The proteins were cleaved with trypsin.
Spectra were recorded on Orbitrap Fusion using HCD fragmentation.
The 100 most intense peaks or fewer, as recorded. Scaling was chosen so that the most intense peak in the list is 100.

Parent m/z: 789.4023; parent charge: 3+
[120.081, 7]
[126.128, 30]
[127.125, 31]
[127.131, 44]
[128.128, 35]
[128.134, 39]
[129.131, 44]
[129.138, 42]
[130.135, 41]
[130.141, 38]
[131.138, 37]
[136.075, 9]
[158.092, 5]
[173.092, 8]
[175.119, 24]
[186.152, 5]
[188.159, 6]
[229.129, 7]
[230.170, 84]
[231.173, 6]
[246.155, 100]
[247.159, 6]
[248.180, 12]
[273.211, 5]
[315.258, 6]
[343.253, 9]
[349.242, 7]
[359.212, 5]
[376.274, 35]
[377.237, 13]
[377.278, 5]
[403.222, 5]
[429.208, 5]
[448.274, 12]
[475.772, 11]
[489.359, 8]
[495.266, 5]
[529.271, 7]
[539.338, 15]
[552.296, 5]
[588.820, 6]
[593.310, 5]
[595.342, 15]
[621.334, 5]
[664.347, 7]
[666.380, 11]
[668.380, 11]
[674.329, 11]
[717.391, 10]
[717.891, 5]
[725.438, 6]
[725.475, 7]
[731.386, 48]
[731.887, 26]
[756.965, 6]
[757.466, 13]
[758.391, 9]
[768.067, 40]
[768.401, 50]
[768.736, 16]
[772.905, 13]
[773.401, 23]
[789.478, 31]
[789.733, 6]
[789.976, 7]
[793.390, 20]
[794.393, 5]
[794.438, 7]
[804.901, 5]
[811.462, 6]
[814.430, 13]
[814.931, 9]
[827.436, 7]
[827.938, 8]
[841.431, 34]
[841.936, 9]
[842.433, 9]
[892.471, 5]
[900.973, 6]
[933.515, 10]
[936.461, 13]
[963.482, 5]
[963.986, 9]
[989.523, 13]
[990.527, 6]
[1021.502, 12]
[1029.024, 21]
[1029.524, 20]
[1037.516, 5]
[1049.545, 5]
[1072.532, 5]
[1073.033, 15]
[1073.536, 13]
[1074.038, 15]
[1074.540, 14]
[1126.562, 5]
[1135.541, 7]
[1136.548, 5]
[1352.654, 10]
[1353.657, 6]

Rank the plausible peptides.
(tmt)-FAFAQRPELGDM(ox)HFIDAR
Est. probability: 99%

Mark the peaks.
175.12  y1+
246.16  y2+
621.33  y5+
758.39  y6+
377.24  b1+
448.27  b2+
595.34  b3+
666.38  b4+
794.44  b5+
475.77  b6++
588.82  b8++
731.39  b11++
804.90  b12++
158.09  y1-NH3+
229.13  y2-NH3+
841.43  y7-CH4SO+
1126.56  y10-CH4SO+
1352.65  y12-CH4SO+
933.52  b6-NH3+
349.24  a1+
768.07  precursor-CH4SO+++
120.08  immonium F
230.17  cleaved tag
126.13  reporter ion
127.13  reporter ion
127.13  reporter ion
128.13  reporter ion
128.13  reporter ion
129.13  reporter ion
129.14  reporter ion
130.14  reporter ion
130.14  reporter ion
131.14  reporter ion
231.17  cleaved tag M+1
247.16  y2+ M+1
731.89  b11++ M+1
768.40  precursor-CH4SO+++ M+1
768.74  precursor-CH4SO+++ M+2
842.43  y7-CH4SO+ M+1
1353.66  y12-CH4SO+ M+1

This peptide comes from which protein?
Uncharacterized protein, isoform B (Dmel\CG4829, Q7KUX2), residues 573 to 590 (other genes whose proteins hold it: 3).